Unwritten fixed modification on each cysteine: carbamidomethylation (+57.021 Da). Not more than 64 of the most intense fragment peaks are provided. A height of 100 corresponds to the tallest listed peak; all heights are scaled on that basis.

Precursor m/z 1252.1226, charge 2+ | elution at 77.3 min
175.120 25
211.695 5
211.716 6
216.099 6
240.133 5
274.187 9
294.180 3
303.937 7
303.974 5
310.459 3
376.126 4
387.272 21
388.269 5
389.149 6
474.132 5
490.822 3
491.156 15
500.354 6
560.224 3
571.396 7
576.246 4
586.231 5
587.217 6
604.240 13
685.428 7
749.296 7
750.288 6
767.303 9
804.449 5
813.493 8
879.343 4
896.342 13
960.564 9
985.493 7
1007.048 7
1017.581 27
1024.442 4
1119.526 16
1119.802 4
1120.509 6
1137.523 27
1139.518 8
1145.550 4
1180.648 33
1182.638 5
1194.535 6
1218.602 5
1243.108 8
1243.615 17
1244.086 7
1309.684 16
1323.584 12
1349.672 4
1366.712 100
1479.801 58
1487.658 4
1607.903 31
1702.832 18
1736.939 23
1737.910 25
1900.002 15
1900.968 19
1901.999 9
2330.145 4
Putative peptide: TNCDLYEKLGEYGFQNAILVR
How sure: very high, 99%
Elemental formula: C111H171N29O35S
Theoretical neutral mass: 2502.2213 Da
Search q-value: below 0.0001
Organism: Mus musculus
Order taken from the database: T1-N2
Interpreted peaks: 175.120 is y1, 274.187 is y2, 387.272 is y3, 500.354 is y4, 571.396 is y5, 685.428 is y6, 813.493 is y7, 960.564 is y8, 1017.581 is y9, 1180.648 is y10, 1309.684 is y11, 1366.712 is y12, 1479.801 is y13, 1607.903 is y14, 804.449 is y14^2, 1736.939 is y15, 1900.002 is y16, 1007.048 is y17^2, 216.099 is b2, 376.126 is b3, 491.156 is b4, 604.240 is b5, 767.303 is b6, 896.342 is b7, 1024.442 is b8, 1137.523 is b9, 1194.535 is b10, 1323.584 is b11, 1349.672 is y12-17, 474.132 is b4-17, 586.231 is b5-18, 587.217 is b5-17, 749.296 is b6-18, 750.288 is b6-17, 1119.526 is b9-18, 1120.509 is b9-17, 576.246 is a5, 1243.108 is p-18^2, 1243.615 is p-17^2, 389.149 is internal-CDL

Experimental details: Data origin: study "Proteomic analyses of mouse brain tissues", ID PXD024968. The biological material was derived from Mus musculus. Enzyme used for proteolysis: trypsin. Data were collected with HCD fragmentation on Q Exactive HF.